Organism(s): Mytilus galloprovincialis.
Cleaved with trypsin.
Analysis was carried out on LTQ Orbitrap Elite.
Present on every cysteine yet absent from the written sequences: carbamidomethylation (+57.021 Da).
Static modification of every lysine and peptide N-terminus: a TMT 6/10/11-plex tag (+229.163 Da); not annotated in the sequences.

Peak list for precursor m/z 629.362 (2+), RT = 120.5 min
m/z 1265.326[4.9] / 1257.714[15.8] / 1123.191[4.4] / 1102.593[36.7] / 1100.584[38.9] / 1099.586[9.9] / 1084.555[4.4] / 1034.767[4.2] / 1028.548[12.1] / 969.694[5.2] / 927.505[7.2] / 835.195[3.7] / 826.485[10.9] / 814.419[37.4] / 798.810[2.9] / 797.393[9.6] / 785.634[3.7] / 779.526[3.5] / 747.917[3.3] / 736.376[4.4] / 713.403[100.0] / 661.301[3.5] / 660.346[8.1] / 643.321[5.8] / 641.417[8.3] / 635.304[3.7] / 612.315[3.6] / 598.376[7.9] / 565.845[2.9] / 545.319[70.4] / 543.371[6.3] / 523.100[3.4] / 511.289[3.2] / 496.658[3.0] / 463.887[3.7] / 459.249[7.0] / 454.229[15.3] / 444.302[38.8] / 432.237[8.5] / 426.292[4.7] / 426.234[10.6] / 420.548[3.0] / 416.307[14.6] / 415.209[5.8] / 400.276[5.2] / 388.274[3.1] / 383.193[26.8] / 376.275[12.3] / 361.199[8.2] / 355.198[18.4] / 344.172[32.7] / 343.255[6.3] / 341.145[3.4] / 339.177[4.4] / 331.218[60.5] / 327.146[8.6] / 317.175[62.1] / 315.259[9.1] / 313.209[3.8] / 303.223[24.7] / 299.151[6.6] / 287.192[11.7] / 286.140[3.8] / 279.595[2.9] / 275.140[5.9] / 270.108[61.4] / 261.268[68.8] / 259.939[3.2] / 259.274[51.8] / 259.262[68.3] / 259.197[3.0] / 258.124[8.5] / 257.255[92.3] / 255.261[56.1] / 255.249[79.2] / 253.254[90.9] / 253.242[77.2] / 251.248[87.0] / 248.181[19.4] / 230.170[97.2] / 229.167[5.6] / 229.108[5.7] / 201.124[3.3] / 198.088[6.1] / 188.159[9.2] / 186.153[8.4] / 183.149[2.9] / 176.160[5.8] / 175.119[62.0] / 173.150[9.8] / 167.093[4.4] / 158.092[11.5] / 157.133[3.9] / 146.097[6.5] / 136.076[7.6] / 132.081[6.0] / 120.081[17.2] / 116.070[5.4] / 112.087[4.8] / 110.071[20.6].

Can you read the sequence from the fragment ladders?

The uncharged mass of the precursor at m/z 629.362 (2+) is 1256.709 Da.

y ladder from the C-terminus, baseline water + proton = 19.018:
y1 175.119: +156.101 = R
y2 361.199: +186.080 = W
y3 432.237: +71.038 = A
y4 545.319: +113.082 = L/I
y5 660.346: +115.027 = D
y7 814.419: +154.073 = maybe G + P; order not shown
y8 927.505: +113.086 = L/I
Whole peptide (MH+) minus the last y ion: 330.21 = T with the terminal +229.16

Starting from a proton (1.007), the b series reads from the N-terminus:
b1 331.218: +330.211 = T with the terminal +229.16
b2 444.302: +113.084 = L/I
b4 598.376: +154.074 = maybe G + P; order not shown
b5 713.403: +115.027 = D
b6 826.485: +113.082 = L/I
Going from the last b ion to the whole peptide (MH+ minus water): 413.22 = a stretch of undetermined residues

Combined: TL[154.074 Da]DLAWR. These steps give only the mass of each gap. Mass does not tell L from I, so L stands for either.

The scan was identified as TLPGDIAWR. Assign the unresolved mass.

PG weighs 154.074, for the gap of 154.074.
Total: 1256.708 Da calculated, 1256.709 Da from the precursor.

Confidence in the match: confident, 99%
Fragment matches: immonium R-NH3 at 112.09; y1-NH3+ at 158.09; y1+ at 175.12; intact tag at 230.17; int. PGD at 270.11; int. GDI at 286.14; a1+ at 303.22; b1+ at 331.22; y2-NH3+ at 344.17; y2+ at 361.20; int. LPGD at 383.19; y3-NH3+ at 415.21; a2+ at 416.31; b2-H2O+ at 426.29; y3+ at 432.24; b2+ at 444.30; int. PGDIA at 454.23; y4+ at 545.32; b4+ at 598.38; y5-NH3+ at 643.32; y5+ at 660.35; b5+ at 713.40; y7-NH3+ at 797.39; y7+ at 814.42; b6+ at 826.49; y8+ at 927.51; prec+ at 1257.71